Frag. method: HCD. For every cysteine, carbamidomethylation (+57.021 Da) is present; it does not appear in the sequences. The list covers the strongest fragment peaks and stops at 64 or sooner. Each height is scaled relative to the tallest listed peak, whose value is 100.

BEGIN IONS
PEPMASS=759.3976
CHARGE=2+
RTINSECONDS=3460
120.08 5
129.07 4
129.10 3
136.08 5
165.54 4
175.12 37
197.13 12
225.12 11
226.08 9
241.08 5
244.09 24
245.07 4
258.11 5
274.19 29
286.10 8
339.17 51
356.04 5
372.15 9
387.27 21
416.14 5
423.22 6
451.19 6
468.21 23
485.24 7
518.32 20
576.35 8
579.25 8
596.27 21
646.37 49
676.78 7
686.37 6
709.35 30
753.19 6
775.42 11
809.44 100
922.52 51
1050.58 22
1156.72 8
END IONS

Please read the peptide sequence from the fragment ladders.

The precursor is at m/z 759.3976, its charge is 2+, and its neutral mass is 1516.781 Da.

y series (read from the C-terminus; start 19.018, water plus a proton):
y1 175.12: +156.10 = R
y2 274.19: +99.07 = V
y3 387.27: +113.08 = L/I
y4 518.32: +131.05 = M
y5 646.37: +128.05 = Q
y6 809.44: +163.07 = Y
y7 922.52: +113.08 = L/I
y8 1050.58: +128.06 = Q
From the last y ion to the whole peptide (MH+): 467.21 = a stretch that the mass alone does not identify

Reading from the N-terminal end, the b series starts at a proton (1.007):
b 225.12: +224.11 = a stretch that the mass alone does not identify
b 339.17: +114.05 = N
b 468.21: +129.04 = E
b 596.27: +128.06 = Q
b 709.35: +113.08 = L/I

That gives <gap 224.11>NEQLYQMLVR; these steps do not settle the rest. L stands for leucine or isoleucine, which have the same mass.

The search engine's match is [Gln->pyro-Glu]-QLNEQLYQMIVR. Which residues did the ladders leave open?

The gap of 224.11 is [Gln->pyro-Glu]-QL, calculated 224.116.
Calculated mass 1516.771 Da; observed 1516.781 Da.

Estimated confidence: 99%
Fragment annotation:
175.12	y1
274.19	y2
387.27	y3
518.32	y4
646.37	y5
809.44	y6
922.52	y7
1050.58	y8
225.12	b2
339.17	b3
468.21	b4
596.27	b5
709.35	b6
451.19	b4-NH3
579.25	b5-NH3
197.13	a2
226.08	NE-H2O internal
244.09	NE internal
258.11	EQ internal
372.15	NEQ internal
485.24	LNEQ internal
136.08	Y immonium